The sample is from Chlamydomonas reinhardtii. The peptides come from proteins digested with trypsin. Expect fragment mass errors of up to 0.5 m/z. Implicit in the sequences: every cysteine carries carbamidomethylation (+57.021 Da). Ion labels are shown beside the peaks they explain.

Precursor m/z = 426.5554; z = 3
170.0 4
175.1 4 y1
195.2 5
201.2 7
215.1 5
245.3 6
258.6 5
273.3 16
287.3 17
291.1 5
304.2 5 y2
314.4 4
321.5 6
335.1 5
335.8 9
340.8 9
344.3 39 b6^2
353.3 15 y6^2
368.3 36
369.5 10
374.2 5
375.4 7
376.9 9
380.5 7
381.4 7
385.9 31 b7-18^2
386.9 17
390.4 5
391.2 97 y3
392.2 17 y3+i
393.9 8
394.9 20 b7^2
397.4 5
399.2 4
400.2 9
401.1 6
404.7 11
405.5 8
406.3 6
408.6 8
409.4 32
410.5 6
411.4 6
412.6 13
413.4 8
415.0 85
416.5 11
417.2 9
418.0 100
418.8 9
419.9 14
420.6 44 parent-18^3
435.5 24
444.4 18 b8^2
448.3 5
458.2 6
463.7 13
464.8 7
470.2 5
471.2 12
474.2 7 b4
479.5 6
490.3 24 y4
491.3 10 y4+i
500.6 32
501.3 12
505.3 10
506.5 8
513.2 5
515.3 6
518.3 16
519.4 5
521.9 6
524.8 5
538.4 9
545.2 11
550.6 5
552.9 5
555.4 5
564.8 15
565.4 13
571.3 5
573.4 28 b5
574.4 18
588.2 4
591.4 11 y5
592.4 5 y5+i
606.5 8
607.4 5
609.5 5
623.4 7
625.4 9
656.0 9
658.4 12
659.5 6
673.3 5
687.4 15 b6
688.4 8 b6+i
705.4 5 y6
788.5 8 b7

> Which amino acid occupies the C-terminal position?
Arginine (R)

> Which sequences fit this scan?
{"MKDVVNTVSER": "firm, 99%"}

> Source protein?
Intraflagellar transport protein 172 (IFT172, Q5DM57), residues 1341 to 1351.